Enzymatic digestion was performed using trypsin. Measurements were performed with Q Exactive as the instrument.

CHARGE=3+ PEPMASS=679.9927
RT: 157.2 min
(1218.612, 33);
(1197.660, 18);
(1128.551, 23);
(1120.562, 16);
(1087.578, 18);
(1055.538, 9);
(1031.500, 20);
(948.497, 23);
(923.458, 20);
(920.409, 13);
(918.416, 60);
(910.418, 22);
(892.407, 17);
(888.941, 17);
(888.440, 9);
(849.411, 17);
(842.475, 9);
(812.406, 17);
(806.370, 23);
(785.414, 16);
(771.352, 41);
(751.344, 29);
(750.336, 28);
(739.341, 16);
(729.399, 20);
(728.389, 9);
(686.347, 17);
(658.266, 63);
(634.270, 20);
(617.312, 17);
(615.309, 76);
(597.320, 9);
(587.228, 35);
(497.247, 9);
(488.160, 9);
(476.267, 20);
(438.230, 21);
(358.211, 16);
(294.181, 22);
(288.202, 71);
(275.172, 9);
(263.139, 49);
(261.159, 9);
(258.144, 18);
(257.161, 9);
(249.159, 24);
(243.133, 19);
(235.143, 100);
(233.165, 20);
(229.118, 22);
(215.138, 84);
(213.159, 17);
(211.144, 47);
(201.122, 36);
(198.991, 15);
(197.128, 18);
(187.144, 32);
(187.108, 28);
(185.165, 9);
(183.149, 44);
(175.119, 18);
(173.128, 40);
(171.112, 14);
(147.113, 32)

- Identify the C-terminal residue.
  K = lysine.

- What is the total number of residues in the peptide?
  Length: 17 residues.

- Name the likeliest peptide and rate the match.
  LYKPSAC(+45.99)TPLFLAC(+45.99)YQK (prob. 99%)

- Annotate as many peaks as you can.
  {"y1": 147.113, "a2": 249.159, "y2-H2O": 257.161, "y2-NH3": 258.144, "y2": 275.172, "internal-PLF": 358.211, "y3": 438.230, "y4": 587.228, "y10^2+": 615.309, "y5": 658.266, "y6": 771.352, "b8-H2O": 892.407, "b8": 910.418, "y7": 918.416, "y8": 1031.500, "b10": 1120.562, "y9": 1128.551}

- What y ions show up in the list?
  y1, y2, y3, y4, y5, y6, y7, y8, y9 and y10.